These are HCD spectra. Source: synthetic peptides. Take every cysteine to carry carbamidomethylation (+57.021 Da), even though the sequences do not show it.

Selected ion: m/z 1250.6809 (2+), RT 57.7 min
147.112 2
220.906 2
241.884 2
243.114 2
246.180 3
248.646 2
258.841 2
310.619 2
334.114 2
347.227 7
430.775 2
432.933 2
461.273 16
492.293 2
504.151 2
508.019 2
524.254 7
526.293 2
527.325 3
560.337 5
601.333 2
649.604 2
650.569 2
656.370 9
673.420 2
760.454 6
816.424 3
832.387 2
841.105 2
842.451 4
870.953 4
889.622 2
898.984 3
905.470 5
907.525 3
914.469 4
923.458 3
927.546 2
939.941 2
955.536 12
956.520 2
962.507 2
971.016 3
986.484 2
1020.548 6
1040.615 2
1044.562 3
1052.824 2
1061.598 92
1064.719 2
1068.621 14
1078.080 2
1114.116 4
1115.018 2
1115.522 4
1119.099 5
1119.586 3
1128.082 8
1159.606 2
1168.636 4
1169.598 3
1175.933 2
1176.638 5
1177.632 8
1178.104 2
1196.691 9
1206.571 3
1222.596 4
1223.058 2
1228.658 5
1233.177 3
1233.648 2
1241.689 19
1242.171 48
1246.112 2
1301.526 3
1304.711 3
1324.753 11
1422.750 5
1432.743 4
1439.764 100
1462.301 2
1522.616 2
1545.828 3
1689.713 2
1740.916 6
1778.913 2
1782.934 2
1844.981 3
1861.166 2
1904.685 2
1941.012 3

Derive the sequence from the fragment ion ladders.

With m/z 1250.6809 and charge 2+, the precursor has a neutral mass of 2499.347 Da.

The y series is read from the C-terminus and starts from water plus a proton (19.018):
y1 147.112: +128.094 = K
y2 246.180: +99.068 = V
y3 347.227: +101.047 = T
y4 461.273: +114.046 = N
y5 560.337: +99.064 = V
y6 673.420: +113.083 = L/I
y7 760.454: +87.034 = S
y8 907.525: +147.071 = F
y10 1061.598: +154.073 = a gap that fits G + P (order open)
y11 1176.638: +115.040 = D
y13 1432.743: +256.105 = maybe Q + Q
y14 1545.828: +113.085 = L/I
y16 1844.981: +299.153 = a gap that fits L/I + W (order open)
From the end of the y ladder to the whole peptide (MH+): 655.37 = residues left unassigned

b series, N-terminal end first, starting from the mass of a proton (1.007):
b? 527.325: +526.318 = residues left unassigned
b? 656.370: +129.045 = E
b? 842.451: +186.081 = W
b? 955.536: +113.085 = L/I
b? 1068.621: +113.085 = L/I
b? 1196.691: +128.070 = Q
b? 1324.753: +128.062 = Q
b? 1439.764: +115.011 = D
b? 1740.916: +301.152 = residues left unassigned

From these steps alone: [526.318]EWLLQQD[154.073]FSLVNTVK. L stands for leucine or isoleucine, which have the same mass.

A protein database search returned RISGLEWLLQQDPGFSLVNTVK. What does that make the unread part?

526.318 = RISGL (calculated 526.323)
154.073 = PG (calculated 154.074)
Total: 2499.349 Da calculated, 2499.347 Da from the precursor.

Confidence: 0.99
Annotated peaks:
y1	147.112
y2	246.180
y3	347.227
y4	461.273
y5	560.337
y6	673.420
y7	760.454
y8	907.525
y10	1061.598
y11	1176.638
y13	1432.743
y14	1545.828
y16	1844.981
b5	527.325
b6	656.370
b7	842.451
b8	955.536
b9	1068.621
b10	1196.691
b11	1324.753
b12	1439.764
b15	1740.916
b15 2+	870.953
b16 2+	914.469
b17	1941.012
b17 2+	971.016
b18 2+	1020.548
b20 2+	1128.082
b21 2+	1177.632
y10-NH3	1044.562
y11-NH3	1159.606
b12-NH3	1422.750
b16-H2O 2+	905.470
b17-NH3 2+	962.507
b20-H2O 2+	1119.099
b20-NH3 2+	1119.586
b21-H2O 2+	1168.636
a8	927.546
parent-H2O 2+	1241.689
parent-NH3 2+	1242.171
internal-PGFSLV	601.333